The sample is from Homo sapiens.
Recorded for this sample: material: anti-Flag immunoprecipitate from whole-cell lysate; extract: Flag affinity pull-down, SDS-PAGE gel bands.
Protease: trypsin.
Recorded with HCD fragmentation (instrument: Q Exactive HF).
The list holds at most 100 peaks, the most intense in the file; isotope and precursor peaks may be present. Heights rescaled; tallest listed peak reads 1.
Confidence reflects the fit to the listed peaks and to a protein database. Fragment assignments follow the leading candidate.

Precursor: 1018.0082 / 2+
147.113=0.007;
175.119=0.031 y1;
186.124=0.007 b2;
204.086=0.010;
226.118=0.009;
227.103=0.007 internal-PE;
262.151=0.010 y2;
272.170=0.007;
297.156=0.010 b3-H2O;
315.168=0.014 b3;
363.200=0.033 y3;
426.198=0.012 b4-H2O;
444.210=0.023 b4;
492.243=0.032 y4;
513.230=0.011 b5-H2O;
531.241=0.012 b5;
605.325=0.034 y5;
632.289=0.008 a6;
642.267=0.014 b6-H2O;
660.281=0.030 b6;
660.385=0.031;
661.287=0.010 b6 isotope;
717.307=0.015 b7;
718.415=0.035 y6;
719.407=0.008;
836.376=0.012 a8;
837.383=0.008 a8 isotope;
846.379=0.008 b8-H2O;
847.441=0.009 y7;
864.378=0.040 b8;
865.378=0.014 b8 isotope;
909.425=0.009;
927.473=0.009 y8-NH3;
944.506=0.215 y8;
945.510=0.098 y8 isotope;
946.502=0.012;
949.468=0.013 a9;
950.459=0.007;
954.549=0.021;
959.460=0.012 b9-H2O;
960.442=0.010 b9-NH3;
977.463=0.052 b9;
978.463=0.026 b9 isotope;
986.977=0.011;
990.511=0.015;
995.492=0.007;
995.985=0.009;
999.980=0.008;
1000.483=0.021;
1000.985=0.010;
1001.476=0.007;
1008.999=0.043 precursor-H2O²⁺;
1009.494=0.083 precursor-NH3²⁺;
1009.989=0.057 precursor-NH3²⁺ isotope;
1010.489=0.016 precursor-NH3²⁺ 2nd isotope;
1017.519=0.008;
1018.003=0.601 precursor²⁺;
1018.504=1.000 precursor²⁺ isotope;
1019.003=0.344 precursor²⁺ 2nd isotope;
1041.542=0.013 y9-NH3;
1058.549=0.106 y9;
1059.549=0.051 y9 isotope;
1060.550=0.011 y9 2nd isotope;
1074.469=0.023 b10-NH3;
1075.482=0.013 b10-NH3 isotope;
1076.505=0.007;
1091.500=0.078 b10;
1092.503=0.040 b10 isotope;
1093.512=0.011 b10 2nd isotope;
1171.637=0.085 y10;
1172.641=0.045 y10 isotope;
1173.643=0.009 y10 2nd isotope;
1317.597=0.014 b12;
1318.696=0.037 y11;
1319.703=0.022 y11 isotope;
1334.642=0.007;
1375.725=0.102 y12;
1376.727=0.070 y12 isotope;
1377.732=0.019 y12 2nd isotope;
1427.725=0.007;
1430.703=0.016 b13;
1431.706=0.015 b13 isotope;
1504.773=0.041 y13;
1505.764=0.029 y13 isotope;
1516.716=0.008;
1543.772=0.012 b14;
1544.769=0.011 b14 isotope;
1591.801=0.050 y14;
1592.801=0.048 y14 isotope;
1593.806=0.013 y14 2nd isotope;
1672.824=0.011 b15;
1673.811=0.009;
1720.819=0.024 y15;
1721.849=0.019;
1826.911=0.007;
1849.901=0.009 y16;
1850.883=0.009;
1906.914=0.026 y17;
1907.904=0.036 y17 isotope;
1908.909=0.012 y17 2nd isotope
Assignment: KGEESEGFLNPELLETSR
Match confidence: very strong, 99%
Not ruled out: n/a
Chemical formula: C87H139N23O33
Share of listed intensity explained: 93%
Backbone bonds with an ion: 17 of 17
Source protein: E3 ubiquitin-protein ligase RBBP6 (RBBP6, Q7Z6E9)
Position in protein: 941-958
Taxon: Homo sapiens
Order taken from the database: none